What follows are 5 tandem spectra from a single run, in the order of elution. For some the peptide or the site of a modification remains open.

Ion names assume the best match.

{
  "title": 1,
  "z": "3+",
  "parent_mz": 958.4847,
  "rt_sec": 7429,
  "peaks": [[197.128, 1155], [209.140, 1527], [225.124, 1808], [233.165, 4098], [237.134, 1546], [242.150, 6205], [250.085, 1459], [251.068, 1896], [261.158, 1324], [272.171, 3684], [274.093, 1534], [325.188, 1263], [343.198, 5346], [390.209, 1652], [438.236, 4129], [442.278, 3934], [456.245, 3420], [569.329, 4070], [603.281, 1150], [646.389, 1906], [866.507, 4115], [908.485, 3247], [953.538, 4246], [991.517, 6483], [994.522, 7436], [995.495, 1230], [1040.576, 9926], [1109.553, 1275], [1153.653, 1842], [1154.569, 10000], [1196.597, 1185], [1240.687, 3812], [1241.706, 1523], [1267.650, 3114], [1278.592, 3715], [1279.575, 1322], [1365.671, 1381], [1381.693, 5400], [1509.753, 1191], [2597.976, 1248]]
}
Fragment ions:
225.124 b2-NH3
242.150 b2
325.188 b3-H2O
343.198 b3
646.389 y5
991.517 y8
1154.569 y9
1267.650 y10
1381.693 y11
Best hit: LQTMKEELDFQKNIYSEELRETK via the M+1 peak (75%); or LQTMKEELDFQ[Deamidated]KNIYSEELRETK (10%)
The 1 Da shift has two readings: isotope or deamidation.
Protein match: Prelamin-A/C (LMNA, P02545) | Precursor neutral mass: 2872.432 Da (M+1 peak)

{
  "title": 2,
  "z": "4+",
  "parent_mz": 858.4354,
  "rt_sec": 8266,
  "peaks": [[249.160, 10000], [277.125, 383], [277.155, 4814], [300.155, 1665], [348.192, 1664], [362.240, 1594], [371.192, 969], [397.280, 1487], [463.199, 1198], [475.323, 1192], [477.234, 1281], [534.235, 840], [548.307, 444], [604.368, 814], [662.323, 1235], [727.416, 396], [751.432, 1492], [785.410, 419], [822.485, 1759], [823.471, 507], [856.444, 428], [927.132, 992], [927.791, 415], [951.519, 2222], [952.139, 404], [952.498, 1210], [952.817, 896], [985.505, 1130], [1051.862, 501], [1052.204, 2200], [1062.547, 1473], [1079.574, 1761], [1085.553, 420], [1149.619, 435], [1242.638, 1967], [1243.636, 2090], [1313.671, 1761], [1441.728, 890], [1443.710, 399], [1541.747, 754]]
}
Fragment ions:
249.160 a2
277.155 b2
300.155 int. AEV
348.192 b3
362.240 y3
371.192 int. AEVA
475.323 y4
477.234 b4
604.368 y5
751.432 y6
785.410 y13++
951.519 y8
952.139 y26+++
1051.862 y29+++
1052.204 y29+++ 13C
1062.547 y9-NH3
1079.574 y9
1085.553 b21-H2O++
1242.638 y10
1243.636 b12-H2O
1313.671 y11
1441.728 y12
Best hit: YLAEVAAGDDKKGIVDQSQQAYQEAFEISKK via the M+1 peak (65%); or YLAEVAAGDDKKGIVDQ[Deamidated]SQQAYQEAFEISKK (15%); or YLAEVAAGDDKKGIVDQSQ[Deamidated]QAYQEAFEISKK (5%); or other (15%)
Protein match: 14-3-3 protein zeta/delta (YWHAZ, P63104) | Precursor neutral mass: 3429.712 Da (M+1 peak)

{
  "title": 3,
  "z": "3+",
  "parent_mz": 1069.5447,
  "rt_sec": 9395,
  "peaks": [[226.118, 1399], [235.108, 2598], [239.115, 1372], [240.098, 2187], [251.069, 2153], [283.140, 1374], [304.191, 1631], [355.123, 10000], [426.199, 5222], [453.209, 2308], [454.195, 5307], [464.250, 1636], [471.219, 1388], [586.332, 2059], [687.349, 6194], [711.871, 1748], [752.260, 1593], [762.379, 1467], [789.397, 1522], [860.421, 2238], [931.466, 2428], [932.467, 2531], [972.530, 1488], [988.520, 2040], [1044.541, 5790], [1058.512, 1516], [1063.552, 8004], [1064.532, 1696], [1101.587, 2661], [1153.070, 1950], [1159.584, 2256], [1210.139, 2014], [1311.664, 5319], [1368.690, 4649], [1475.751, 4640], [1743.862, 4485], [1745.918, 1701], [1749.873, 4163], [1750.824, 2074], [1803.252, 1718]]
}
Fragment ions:
239.115 b2-H2O
240.098 b2-NH3
355.123 b3-NH3
453.209 b4-H2O
454.195 b4-NH3
471.219 b4
789.397 y6
860.421 y7
931.466 y8
932.467 y8 13C
1044.541 y9
1063.552 parent-NH3+++
1153.070 y20++
1159.584 y10
1311.664 y23++
1749.873 y15
Best hit: QQDVLGFLEANKIGFEEKDIAANEENRK via the M+1 peak (90%)
Mods: none | Protein match: Adapter SH3BGRL (SH3BGRL, O75368) | Precursor neutral mass: 3205.612 Da (M+1 peak)

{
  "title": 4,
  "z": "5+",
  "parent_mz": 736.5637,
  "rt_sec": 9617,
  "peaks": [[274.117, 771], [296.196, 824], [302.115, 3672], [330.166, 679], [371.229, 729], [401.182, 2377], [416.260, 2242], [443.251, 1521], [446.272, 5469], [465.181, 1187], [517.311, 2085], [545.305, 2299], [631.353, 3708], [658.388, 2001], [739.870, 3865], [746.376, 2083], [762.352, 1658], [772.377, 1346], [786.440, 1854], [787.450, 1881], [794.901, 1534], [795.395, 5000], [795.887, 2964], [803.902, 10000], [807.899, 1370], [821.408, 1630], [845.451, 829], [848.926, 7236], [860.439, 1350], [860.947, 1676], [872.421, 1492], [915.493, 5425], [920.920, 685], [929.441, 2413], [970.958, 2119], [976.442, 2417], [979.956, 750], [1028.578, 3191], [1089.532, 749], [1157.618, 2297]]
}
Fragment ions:
371.229 b3
446.272 y4
517.311 y5
631.353 y6
739.870 y13++
746.376 y7
772.377 b12++
794.901 y14-H2O++
795.395 y14-NH3++
803.902 y14++
807.899 b13++
845.451 y8
860.439 y15++
860.947 y15++ 13C
872.421 b14++
920.920 b15-NH3++
929.441 b15++
970.958 b16-H2O++
979.956 b16++
Best hit: EKLQEEMLQREEAENTLQSFRQDVDNASLAR via the M+1 peak (90%)
Mods: none | Protein match: Vimentin (VIM, P08670) | Precursor neutral mass: 3677.782 Da (M+1 peak)

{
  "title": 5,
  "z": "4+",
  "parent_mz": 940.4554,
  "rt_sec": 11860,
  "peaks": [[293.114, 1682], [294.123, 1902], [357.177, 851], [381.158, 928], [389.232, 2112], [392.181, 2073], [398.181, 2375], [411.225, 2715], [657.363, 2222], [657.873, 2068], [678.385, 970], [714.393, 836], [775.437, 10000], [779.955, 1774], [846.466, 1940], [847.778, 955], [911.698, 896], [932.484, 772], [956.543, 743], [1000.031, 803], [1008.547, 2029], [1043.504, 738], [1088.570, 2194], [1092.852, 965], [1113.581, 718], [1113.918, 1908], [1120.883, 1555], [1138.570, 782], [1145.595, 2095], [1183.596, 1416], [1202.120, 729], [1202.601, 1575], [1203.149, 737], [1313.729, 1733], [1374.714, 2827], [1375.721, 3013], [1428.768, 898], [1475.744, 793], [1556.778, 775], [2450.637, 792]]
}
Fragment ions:
293.114 int. YE
357.177 int. ENL
381.158 b3-NH3
398.181 b3
411.225 y3
657.363 y12++
678.385 y6
714.393 y13++
775.437 y7
846.466 y8
911.698 y32++++
1088.570 y10
1120.883 y30+++
1145.595 y21++
1202.120 y22++
1313.729 y12
1556.778 y14
Best hit: NPWSMDENLMHISYEAGILENPKNQAPPGLYTK via the M+1 peak (35%); or NPWSMDEN[Deamidated]LMHISYEAGILENPKNQAPPGLYTK (35%); or N[Deamidated]PWSMDENLMHISYEAGILENPKNQAPPGLYTK (15%); or other (15%)
Protein match: Argininosuccinate synthase (ASS1, P00966) | Precursor neutral mass: 3757.792 Da (M+1 peak)

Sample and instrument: The biological source of the sample is Homo sapiens. Experimental condition: material: colon mucosa biopsy; clinical group: rheumatoid arthritis, gastrointestinal healthy; method: label-free LC-MS/MS, Q Exactive Plus, positive DDA. Peptides were produced with trypsin as the protease. Fragmentation | HCD.